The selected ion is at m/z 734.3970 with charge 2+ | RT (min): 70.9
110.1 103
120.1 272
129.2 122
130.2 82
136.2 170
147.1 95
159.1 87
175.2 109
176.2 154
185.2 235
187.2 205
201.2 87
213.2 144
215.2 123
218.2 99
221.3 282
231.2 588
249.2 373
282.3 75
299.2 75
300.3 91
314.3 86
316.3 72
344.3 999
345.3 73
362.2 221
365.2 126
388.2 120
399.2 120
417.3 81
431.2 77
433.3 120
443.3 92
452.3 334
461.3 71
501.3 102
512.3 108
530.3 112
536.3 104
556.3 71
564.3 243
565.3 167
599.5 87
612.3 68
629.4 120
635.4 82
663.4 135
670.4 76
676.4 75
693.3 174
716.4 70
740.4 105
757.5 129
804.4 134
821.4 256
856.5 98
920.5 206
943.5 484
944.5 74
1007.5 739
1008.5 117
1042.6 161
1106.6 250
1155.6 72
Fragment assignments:
129.2,y1-H2O
147.1,y1
201.2,y2-NH3
218.2,y2
221.3,a2
231.2,b2-H2O
249.2,b2
344.3,b3-H2O
362.2,b3
365.2,y3
433.3,a4
443.3,b4-H2O
452.3,y4
461.3,b4
530.3,b5-H2O
565.3,y5
629.4,b6-H2O
676.4,y6-NH3
693.3,y6
757.5,b7-H2O
804.4,y7-NH3
821.4,y7
920.5,y8
1007.5,y9
1008.5,y9 isotope
1106.6,y10
Best match: FTLVSVQQLSM[+15.9949]AK [99%]
Mods: oxidation on M11
Chemical formula: C65H110N16O20S
Monoisotopic mass: 1466.7803 Da
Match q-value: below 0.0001
Neutral mass: 1466.779 Da
Residues whose order the peaks leave open: F1-T2

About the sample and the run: Conditions of this sample: organism: Salmonella enterica serovar Typhimurium; material: cells; medium: M9CA medium with glucose. The digesting enzyme was trypsin. Instrument for these spectra: Orbitrap Fusion Lumos. Fragment masses are of low resolution, good to about 0.5 m/z.